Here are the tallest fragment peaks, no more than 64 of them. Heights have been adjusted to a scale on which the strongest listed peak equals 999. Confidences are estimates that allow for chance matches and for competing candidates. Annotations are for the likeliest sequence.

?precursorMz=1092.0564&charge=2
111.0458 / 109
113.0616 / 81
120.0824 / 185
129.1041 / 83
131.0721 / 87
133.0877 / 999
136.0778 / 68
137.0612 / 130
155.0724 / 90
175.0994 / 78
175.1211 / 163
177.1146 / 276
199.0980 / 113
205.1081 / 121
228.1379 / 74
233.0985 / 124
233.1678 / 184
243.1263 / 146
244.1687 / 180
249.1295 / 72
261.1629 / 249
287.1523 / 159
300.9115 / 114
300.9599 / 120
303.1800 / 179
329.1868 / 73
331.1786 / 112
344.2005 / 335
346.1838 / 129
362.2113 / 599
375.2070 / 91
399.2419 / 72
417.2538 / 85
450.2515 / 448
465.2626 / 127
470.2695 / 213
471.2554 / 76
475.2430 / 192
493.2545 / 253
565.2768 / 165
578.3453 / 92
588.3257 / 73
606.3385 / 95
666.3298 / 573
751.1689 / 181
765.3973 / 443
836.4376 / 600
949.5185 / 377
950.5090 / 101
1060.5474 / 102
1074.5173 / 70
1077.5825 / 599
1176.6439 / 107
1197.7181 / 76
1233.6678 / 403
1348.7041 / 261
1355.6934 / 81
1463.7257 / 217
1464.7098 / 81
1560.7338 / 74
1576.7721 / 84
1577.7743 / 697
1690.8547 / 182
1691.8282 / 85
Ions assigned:
- 120.0824: Imm-F
- 175.1211: y1
- 228.1379: internal-IN
- 233.0985: internal-TM
- 233.1678: a2
- 261.1629: b2
- 303.1800: y3
- 344.2005: b3-H2O
- 346.1838: internal-TMI
- 362.2113: b3
- 450.2515: y4
- 475.2430: b4-H2O
- 493.2545: b4
- 565.2768: y5
- 578.3453: a5
- 588.3257: b5-H2O
- 606.3385: b5
- 666.3298: y6
- 765.3973: y7
- 836.4376: y8
- 949.5185: y9
- 1060.5474: y10-NH3
- 1077.5825: y10
- 1176.6439: y11
- 1233.6678: y12
- 1348.7041: y13
- 1463.7257: y14
- 1560.7338: y15-NH3
- 1577.7743: y15
- 1690.8547: y16
Shortlist:
1. LFTMINDDGVQLAVTDFGAR (almost certain, 99%)
PTMs: none; Molecular formula: C96H151N25O31S; Calculated mass: 2182.0729 Da; Mass error: +11.6 ppm; Explained intensity: 64%; Bond coverage: 17 of 19; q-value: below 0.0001; Protein: Maltose epimerase (KIJ07_03305, A0ABS7V249); Protein positions: 14-33

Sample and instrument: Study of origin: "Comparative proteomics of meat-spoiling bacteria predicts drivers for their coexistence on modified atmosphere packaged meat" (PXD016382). Sample conditions: material: bacterial cells; medium: meat simulation medium; time: exponential growth phase. For digestion, trypsin was used. The peptide ions were fragmented by HCD; the mass spectrometer was Q Exactive HF-X.